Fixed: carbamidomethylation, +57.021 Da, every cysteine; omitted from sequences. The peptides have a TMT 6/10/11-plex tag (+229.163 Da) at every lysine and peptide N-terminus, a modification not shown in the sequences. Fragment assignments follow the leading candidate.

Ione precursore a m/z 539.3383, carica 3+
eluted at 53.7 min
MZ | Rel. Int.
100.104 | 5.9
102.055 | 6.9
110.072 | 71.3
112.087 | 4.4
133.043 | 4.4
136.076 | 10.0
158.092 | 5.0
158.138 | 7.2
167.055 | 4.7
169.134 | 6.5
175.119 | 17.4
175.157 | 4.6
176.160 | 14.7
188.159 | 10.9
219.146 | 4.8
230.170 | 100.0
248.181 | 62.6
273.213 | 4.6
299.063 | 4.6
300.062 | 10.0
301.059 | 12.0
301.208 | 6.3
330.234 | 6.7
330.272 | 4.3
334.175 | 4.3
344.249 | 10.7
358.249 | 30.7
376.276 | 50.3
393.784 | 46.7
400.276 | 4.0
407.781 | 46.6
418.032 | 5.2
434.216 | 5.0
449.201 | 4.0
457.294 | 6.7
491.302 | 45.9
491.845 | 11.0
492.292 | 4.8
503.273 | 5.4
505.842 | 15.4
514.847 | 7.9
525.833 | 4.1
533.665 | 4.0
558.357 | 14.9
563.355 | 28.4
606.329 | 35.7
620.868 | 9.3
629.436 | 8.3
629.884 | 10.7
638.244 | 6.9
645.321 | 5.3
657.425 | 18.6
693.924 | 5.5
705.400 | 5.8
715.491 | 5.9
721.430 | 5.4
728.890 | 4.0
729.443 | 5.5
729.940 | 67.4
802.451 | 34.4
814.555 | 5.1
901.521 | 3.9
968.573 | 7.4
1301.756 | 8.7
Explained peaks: 376.276 = y1, 491.302 = y2, 606.329 = y3, 705.400 = y4, 802.451 = y5, 901.521 = y6, 715.491 = b2, 358.249 = b2++, 814.555 = b3, 407.781 = b3++, 505.842 = b5++, 563.355 = b6++, 620.868 = b7++, 330.234 = a1, 533.665 = p-NH3+++, 230.170 = whole tag
Candidates, best first: {"QKVPVN[Deamidated]DK": "very strong, 99%"}
Modified residues: deamidation on N6
Theoretical neutral mass: 1614.9913 Da
Share of listed intensity explained: 43%
Cleavages seen: 6 of 7
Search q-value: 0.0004
Observed mass: 1614.993 Da

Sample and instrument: Organism of origin: Bos taurus. Naturally occurring bovine mastitis was studied by quantifying milk and serum proteome changes in healthy cows, cows with subclinical mastitis and cows with clinical mastitis. Samples from individual cows were TMT sixplex labelled together with a pooled internal standard and analysed by shotgun LC-MS/MS; these runs are the serum sets. The sample: material: serum. Proteins were digested with trypsin. Mass spectrometer used: Q Exactive.